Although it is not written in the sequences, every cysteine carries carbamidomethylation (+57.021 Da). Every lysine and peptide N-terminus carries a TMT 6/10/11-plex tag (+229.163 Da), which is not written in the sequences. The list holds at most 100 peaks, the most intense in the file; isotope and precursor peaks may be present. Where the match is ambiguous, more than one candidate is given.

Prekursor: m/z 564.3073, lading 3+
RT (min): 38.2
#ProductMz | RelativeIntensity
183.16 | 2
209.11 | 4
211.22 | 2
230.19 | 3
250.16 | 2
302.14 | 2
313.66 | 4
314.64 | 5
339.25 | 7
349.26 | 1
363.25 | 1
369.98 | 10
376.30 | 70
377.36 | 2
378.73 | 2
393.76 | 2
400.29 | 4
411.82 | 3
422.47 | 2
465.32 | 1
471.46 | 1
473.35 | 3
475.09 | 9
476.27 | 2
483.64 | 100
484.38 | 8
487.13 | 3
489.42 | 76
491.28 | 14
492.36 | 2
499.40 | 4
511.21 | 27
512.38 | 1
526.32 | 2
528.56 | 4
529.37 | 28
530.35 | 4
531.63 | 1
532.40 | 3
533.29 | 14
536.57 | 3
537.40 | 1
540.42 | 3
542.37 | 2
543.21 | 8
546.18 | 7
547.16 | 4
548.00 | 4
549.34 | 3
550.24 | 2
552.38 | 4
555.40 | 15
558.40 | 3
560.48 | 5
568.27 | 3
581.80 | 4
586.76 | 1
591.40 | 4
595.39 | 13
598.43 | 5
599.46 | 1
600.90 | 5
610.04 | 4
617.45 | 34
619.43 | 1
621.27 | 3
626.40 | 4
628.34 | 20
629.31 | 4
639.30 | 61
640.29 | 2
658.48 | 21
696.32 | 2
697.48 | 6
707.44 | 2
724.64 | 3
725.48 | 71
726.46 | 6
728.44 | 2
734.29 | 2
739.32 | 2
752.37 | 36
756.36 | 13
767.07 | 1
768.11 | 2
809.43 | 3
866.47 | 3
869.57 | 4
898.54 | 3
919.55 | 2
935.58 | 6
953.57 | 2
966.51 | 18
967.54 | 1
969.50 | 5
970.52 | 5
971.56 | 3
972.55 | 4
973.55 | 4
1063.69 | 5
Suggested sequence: GLEPVPIQHN[Deamidated]GGSR
Est. probability: 99%
Modifications: deamidation on N10 | Precursor mass error: -0.0 ppm | Bond coverage: 9 of 13 | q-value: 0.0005 | Measured neutral mass: 1689.900 Da
Identified fragments: 376.30 y4 | 491.28 y5 | 628.34 y6 | 756.36 y7 | 869.57 y8 | 966.51 y9 | 483.64 y9++ | 533.29 y10++ | 581.80 y11++ | 400.29 b2 | 529.37 b3 | 626.40 b4 | 725.48 b5 | 935.58 b7 | 1063.69 b8 | 532.40 b8++ | 600.90 b9++ | 658.48 b10++ | 369.98 y7-H2O++ | 475.09 y9-H2O++ or y9-NH3++ | 377.36 y4 iso1 | 492.36 y5 iso1 | 530.35 b3 iso1 | 629.31 y6 iso1 | 726.46 b5 iso1 | 967.54 y9 iso1

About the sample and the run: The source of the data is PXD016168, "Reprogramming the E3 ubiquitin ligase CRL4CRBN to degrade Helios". The sample was sourced from Homo sapiens. Sample conditions: run type: fraction series; strain: Jurkat; material: cells; health: T-cell acute lymphoblastic leukemia cell line; time: 4 hours; tmt channels: vehicle (DMSO) x3, ALV1 1 µM, ALV2 1 µM; fraction: 8. Cleavage enzyme: trypsin. Spectra were recorded on Orbitrap Fusion Lumos using CID fragmentation. Fragment tolerance: 0.5 m/z.